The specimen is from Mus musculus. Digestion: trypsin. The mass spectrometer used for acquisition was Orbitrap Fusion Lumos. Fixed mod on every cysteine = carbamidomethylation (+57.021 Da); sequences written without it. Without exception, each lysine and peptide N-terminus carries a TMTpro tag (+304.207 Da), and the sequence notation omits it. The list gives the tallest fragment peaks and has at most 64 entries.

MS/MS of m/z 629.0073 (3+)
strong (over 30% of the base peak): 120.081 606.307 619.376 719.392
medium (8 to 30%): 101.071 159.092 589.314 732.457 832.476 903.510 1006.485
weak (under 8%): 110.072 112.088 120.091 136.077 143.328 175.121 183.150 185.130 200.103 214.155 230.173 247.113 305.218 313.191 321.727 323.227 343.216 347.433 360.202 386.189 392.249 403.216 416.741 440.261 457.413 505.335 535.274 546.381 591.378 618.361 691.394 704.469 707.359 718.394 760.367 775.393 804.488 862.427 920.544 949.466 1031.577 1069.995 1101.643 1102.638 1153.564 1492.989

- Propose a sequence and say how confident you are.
  LSNLTEGM[Oxidation]LRGMSR
Confidence: 90%
Lower-ranked matches: LSNLTEGMLRGM[Oxidation]SR (5%)

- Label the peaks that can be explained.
  y6 at 719.39, b3 at 619.38, y5 at 606.31, b4 at 732.46, b2 at 505.34, y6^2+ at 360.20, y1 at 175.12, a3 at 591.38, immonium R-17 at 112.09, y10 at 1153.56, b10^2+ at 718.39

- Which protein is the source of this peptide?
  Protein phosphatase 1 regulatory subunit 29 (Elfn2, Q68FM6), residues 115 to 128.

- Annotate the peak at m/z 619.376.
  The peak at m/z 619.376 belongs to b3, i.e. the first 3 residues (LSN), charge 1+.

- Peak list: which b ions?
  b2, b3, b4 and b10.